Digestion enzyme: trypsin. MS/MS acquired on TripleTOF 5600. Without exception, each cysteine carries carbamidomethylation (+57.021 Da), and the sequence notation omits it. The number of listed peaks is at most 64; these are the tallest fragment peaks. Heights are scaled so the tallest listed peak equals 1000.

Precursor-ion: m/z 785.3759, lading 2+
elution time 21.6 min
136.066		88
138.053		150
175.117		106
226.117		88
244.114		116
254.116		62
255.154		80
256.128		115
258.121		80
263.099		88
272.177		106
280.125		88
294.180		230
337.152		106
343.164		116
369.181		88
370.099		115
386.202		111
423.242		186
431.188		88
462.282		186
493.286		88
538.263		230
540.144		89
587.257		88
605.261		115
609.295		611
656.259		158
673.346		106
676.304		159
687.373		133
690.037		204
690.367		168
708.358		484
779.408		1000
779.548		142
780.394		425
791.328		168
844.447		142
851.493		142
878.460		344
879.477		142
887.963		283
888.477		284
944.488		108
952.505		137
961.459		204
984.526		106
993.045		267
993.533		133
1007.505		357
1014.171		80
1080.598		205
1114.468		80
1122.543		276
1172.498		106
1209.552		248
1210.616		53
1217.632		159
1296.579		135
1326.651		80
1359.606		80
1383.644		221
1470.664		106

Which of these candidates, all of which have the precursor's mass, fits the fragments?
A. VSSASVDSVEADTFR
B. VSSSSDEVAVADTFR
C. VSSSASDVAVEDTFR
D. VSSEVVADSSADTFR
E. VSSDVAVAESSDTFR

VSSSSDEVAVADTFR, labeled B.

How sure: 0.99
Assignments: y7 at 779.408, y5 at 609.295, y6 at 708.358, y9 at 1007.505, y8 at 878.460, y10 at 1122.543, y11 at 1209.552, y4 at 538.263, y13 at 1383.644, b10 at 961.459, y3 at 423.242, y6-H2O at 690.367, b8 at 791.328, y12 at 1296.579, b4-H2O at 343.164, b3-H2O at 256.128, y1 at 175.117, y14 at 1470.664